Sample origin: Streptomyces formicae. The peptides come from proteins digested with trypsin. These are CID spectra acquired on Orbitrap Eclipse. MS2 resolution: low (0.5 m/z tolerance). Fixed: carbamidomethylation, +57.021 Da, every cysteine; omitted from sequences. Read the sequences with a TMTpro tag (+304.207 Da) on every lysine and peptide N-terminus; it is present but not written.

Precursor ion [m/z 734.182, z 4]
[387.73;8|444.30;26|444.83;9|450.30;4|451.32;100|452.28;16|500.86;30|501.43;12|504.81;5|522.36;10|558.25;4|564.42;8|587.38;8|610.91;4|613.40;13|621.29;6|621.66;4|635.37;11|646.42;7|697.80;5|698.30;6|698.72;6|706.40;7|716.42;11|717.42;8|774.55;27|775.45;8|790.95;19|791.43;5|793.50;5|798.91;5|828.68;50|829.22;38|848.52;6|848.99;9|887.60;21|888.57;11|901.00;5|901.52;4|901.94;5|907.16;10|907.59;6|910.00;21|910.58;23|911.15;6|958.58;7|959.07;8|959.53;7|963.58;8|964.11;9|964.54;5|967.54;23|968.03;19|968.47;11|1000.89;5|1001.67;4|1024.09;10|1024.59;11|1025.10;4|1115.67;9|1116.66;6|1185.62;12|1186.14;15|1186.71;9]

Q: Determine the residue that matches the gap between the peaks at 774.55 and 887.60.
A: That is a gap of 113.05, so it matches leucine or isoleucine (L/I) (residue mass 113.08).

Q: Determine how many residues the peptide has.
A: It contains 23 residues.

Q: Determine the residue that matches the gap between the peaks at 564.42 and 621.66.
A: The residue matching the gap of 57.24 is glycine (G), residue mass 57.02.

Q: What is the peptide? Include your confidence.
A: LVEAGLIDPSLTTVVLNTGDGLK
Reliability: 0.99
Alternative assignments: none close

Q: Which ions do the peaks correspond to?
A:
- 451.32: y1+ +K
- 564.42: y2+ +L
- 621.66: y3+ +G
- 793.50: y5+ +GD
- 504.81: y7++ +NT
- 610.91: y9++ +VL
- 910.00: y15++
- 967.54: y16++ +D
- 1024.09: y17++ +I
- 646.42: b3+ +LVE
- 774.55: b5+ +AG
- 887.60: b6+ +L
- 500.86: b7++ +I
- 1115.67: b8+ +D
- 907.16: b15++
- 963.58: b16++ +L
- 1186.14: b21++
- 452.28: y1+ isotope
- 888.57: b6+ isotope
- 1116.66: b8+ isotope

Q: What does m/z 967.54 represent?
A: m/z 967.54 is labelled y16++, which refers to the last 16 residues (DPSLTTVVLNTGDGLK), charge 2+.